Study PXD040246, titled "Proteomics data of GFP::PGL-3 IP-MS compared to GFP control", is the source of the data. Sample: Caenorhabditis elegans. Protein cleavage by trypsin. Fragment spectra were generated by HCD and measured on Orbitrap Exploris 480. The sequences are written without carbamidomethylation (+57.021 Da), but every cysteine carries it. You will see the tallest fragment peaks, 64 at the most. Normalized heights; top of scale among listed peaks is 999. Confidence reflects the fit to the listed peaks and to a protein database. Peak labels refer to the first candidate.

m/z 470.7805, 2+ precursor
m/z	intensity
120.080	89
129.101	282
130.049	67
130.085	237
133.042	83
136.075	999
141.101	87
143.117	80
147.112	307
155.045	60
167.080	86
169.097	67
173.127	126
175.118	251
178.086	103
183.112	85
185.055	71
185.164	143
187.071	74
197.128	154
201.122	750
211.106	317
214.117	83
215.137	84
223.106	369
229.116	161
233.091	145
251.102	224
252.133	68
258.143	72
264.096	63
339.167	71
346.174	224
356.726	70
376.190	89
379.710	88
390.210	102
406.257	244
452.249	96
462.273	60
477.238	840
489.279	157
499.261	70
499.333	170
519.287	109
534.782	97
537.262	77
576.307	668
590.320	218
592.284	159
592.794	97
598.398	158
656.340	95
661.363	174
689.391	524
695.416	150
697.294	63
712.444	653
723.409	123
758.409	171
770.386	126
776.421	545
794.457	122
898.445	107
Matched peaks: 129.101 y1-H2O, 130.049 b1, 130.085 y1-NH3, 147.112 y1, 201.122 a2, 211.106 b2-H2O, 229.116 b2, 356.726 y6^2, 406.257 y7^2, 462.273 prec-NH3^2, 499.333 y4, 598.398 y5, 695.416 y6-NH3, 712.444 y6, 794.457 b7
ID: [Acetyl]-SVNVRPVK
Certainty: 0.95
Lower-ranked matches: none
Formula: C41H73N13O12
Calculated mass: 939.5502 Da
Error: -3.9 ppm
Bonds covered: 5 of 7
Protein: THO complex subunit 5 (thoc-5, C2BR94)
Protein positions: 2-9
Order not fixed by the main ion series: R5-V7